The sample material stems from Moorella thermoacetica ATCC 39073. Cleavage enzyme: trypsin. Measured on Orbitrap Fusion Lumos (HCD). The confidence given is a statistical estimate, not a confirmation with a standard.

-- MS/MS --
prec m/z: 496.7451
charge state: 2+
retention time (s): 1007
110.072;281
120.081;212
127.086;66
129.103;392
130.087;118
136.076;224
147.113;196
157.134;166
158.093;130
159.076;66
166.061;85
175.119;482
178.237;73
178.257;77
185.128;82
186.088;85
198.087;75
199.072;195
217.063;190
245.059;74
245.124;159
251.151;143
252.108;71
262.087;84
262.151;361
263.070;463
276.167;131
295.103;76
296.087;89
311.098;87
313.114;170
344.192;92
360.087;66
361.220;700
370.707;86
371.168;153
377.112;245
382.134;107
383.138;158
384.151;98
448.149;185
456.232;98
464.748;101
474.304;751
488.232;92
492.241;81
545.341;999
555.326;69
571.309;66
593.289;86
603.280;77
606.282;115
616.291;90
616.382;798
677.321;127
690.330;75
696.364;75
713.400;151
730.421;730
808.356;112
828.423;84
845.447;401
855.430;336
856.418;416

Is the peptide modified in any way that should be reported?
Yes, the peptide carries oxidation on M1.

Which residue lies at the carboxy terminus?
Arginine, written R.

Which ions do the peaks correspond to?
y1 175.119 | y2 262.151 | y3 361.220 | y4 474.304 | y5 545.341 | y6 616.382 | y7 730.421 | y8 845.447 | b2 263.070 | b3 377.112 | b4 448.149 | y1-NH3 158.093 | y2-NH3 245.124 | y3-NH3 344.192 | y7-NH3 713.400 | y8-NH3 828.423 | b2-CH4SO 199.072 | b2-H2O 245.059 | b3-CH4SO 313.114 | b3-NH3 360.087 | b4-CH4SO 384.151 | p-CH4SO++ 464.748 | p-NH3++ 488.232 | internal AI-CO 157.134 | internal AI 185.128 | internal NA 186.088

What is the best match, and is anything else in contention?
{"M(+15.99)DNAAIVSR": "99%"}

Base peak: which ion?
Ion: y5. m/z: 545.341. Corresponds to the last 5 residues (AIVSR), charge 1+.

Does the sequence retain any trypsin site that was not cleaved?
It has none.

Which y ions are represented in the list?
y1, y2, y3, y4, y5, y6, y7 and y8.

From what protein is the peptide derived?
Acetylornithine aminotransferase (argD, Q2RG65), residues 1 to 9 (not unique: other genes encoding it, 1).